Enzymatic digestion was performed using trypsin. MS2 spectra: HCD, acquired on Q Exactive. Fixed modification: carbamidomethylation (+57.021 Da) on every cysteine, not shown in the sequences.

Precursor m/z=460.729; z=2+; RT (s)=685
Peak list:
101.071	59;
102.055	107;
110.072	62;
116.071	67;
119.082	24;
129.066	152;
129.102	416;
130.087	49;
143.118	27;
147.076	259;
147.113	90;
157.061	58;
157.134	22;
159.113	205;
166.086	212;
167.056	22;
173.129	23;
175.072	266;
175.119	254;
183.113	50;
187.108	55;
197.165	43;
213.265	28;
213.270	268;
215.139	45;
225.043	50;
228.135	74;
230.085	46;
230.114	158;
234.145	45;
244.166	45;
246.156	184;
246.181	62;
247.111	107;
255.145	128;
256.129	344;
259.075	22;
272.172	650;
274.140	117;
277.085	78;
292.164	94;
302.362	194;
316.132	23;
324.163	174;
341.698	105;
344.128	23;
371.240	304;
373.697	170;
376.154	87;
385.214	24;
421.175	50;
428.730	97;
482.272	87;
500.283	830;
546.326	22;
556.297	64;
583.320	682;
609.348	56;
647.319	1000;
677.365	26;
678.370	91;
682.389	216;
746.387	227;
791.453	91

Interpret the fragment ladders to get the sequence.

The precursor, m/z 460.729 with charge state 2+, has neutral mass 919.443 Da.

From a start of water plus a proton (19.018), the y ions read from the C-terminal end:
y1 175.119: +156.101 = R
y2 272.172: +97.053 = P
y3 371.240: +99.068 = V
y4 500.283: +129.043 = E
y5 647.319: +147.036 = M(+15.99)
y6 746.387: +99.068 = V
Going from the last y ion to the whole peptide (MH+): 174.06 = a mass that would fit S + S

Starting from a proton (1.007), the b series reads from the N-terminus:
b2 175.072: +174.065 = a mass that would fit S + S
b3 274.140: +99.068 = V
b4 421.175: +147.035 = M(+15.99)

From these steps alone: [gap 174.065]VM[Oxidation]EVPR.

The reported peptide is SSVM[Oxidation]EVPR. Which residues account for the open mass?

174.065: SS, 174.064 by calculation
Calculated mass 919.443 Da; observed 919.443 Da.

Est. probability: 99%
Assigned peaks:
647.319 y5
500.283 y4
583.320 y5-CH4SO
272.172 y2
256.129 b3-H2O
371.240 y3
175.072 b2
147.076 a2
175.119 y1
746.387 y6
682.389 y6-CH4SO
159.113 internal SV-CO
324.163 y5²⁺
373.697 y6²⁺
255.145 y2-NH3
274.140 b3
102.055 imm E
247.111 internal VM[Oxidation]
341.698 y6-CH4SO²⁺
428.730 parent-CH4SO²⁺
292.164 y5-CH4SO²⁺
482.272 y4-H2O
376.154 internal VM[Oxidation]E
277.085 internal M[Oxidation]E
157.061 b2-H2O
187.108 internal SV
421.175 b4
259.075 internal M[Oxidation]E-H2O